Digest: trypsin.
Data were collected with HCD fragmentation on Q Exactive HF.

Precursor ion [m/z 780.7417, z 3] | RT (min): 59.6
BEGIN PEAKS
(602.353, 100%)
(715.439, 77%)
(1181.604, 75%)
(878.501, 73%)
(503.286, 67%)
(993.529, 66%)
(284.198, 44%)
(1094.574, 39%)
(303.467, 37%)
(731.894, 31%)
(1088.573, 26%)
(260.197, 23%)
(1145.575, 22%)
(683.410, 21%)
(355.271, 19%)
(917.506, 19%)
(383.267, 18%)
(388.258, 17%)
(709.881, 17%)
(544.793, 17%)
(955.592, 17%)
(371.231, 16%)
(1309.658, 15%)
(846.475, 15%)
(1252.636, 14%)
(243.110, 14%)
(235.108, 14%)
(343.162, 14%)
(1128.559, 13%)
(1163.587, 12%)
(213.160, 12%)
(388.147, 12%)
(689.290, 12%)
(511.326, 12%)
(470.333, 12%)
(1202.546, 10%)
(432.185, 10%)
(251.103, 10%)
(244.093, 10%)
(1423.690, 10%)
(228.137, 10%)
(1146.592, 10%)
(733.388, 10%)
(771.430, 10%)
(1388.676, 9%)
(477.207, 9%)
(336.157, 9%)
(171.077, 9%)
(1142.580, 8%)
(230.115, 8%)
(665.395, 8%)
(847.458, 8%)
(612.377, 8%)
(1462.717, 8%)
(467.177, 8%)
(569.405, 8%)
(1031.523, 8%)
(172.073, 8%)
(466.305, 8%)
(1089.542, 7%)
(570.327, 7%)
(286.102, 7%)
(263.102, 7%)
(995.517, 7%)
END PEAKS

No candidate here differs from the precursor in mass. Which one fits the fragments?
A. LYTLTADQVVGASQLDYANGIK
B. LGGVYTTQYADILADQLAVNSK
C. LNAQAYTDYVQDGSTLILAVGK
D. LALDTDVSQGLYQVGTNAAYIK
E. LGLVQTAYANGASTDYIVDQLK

(E)
Matched b and y fragment ions: 1 for A, 1 for B, 1 for C, 1 for D and 21 for E.

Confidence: confident, 99%
Fragment assignments: 602.353 y5 | 715.439 y6 | 1181.604 y10 | 878.501 y7 | 503.286 y4 | 993.529 y8 | 284.198 b3 | 1094.574 y9 | 1088.573 b11 | 260.197 y2 | 683.410 b7 | 355.271 a4 | 917.506 b9 | 383.267 b4 | 388.258 y3 | 371.231 y3-NH3 | 1309.658 y12 | 846.475 b8 | 1252.636 y11 | 243.110 int ANG | 235.108 int AY | 343.162 int VDQ | 1163.587 y10-H2O | 213.160 int LV | 511.326 b5 | 244.093 int DQ | 1423.690 y13 | 228.137 int VQ | 336.157 int TAY | 1142.580 b12-NH3 | 230.115 int QT | 665.395 b7-H2O | 612.377 b6 | 1462.717 b15 | 467.177 int STDY | 172.073 int NG